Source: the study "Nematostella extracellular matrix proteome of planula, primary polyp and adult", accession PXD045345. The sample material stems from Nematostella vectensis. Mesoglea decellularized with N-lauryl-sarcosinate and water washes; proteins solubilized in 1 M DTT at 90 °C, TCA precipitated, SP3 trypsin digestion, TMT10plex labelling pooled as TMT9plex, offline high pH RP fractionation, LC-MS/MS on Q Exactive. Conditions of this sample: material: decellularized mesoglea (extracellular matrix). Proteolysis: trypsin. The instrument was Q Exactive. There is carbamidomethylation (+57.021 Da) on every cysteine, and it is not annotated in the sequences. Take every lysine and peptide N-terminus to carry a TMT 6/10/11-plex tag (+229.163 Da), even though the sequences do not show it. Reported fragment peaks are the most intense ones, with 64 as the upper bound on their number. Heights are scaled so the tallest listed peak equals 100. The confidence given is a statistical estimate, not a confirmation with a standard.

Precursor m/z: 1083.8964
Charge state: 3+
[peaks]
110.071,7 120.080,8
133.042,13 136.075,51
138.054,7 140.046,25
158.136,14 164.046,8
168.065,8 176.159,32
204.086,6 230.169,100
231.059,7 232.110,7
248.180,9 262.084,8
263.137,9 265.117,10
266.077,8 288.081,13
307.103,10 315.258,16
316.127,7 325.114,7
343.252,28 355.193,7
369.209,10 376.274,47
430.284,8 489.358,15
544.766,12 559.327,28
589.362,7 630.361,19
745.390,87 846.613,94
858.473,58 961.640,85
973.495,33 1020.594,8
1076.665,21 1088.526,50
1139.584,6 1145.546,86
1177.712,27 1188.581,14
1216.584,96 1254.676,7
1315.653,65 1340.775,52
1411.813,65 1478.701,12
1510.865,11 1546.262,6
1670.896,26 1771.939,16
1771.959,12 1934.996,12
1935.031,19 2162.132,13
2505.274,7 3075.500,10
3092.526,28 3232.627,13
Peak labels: y1 at 376.274; y2 at 489.358; y3 at 846.613; y4 at 961.640; y5 at 1076.665; y6 at 1177.712; y6 2+ at 589.362; y7 at 1340.775; y8 at 1411.813; y10 at 1670.896; y11 at 1771.959; y12 at 1935.031; y15 at 2162.132; y18 at 2505.274; b1 at 343.252; b2 at 430.284; b3 at 559.327; b4 at 630.361; b5 at 745.390; b6 at 858.473; b7 at 973.495; b8 at 1088.526; b9 at 1145.546; b10 at 1216.584; b11 at 1315.653; b12 at 1478.701; a1 at 315.258; a10 at 1188.581; internal-DD at 231.059; internal-TC at 262.084; internal-VY at 263.137; internal-YT at 265.117; internal-DDG at 288.081; imm. C(cam) at 133.042; imm. Y at 136.075; cleaved tag at 230.169
Possible sequences:
  LSEADIDDGAVYTCVAYTDDKLK: almost certain, 99%
Mods: only the fixed ones; Theoretical neutral mass: 3248.6731 Da; Precursor mass error: -1.8 ppm; Cleavages seen: 21 of 22; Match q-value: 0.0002; Organism: Nematostella vectensis